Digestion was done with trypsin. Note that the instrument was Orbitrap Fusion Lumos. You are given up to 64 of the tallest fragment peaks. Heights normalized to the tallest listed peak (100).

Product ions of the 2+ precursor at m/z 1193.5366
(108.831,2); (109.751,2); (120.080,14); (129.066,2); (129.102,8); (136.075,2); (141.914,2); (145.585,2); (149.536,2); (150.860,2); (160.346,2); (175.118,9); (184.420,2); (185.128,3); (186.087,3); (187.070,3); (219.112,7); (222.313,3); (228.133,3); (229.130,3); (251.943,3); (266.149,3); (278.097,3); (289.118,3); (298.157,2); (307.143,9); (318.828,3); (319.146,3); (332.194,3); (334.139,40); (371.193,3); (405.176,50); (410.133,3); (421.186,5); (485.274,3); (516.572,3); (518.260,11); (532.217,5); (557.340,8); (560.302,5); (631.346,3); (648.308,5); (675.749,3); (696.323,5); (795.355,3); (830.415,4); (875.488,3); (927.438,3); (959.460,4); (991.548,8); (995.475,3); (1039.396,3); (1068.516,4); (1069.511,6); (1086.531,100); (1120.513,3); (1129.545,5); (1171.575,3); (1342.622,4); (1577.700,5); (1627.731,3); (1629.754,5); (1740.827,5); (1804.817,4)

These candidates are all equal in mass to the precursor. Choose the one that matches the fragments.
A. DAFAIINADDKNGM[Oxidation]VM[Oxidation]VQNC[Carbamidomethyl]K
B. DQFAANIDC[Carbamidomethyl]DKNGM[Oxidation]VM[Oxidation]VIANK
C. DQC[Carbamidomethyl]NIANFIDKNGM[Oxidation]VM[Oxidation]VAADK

A, DAFAIINADDKNGM[Oxidation]VM[Oxidation]VQNC[Carbamidomethyl]K. For the b and y ions, the match counts are 9 for A, 3 for B and 1 for C.

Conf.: 0.90
Matched peaks: 307.143 (y2); 421.186 (y3); 648.308 (y5); 795.355 (y6); 187.070 (b2); 334.139 (b3); 405.176 (b4); 518.260 (b5); 631.346 (b6); 129.102 (y1-H2O); 532.217 (y4-NH3); 830.415 (y7-CH4SO); 1577.700 (y14-CH4SO); 332.194 (FAI internal); 120.080 (imm F)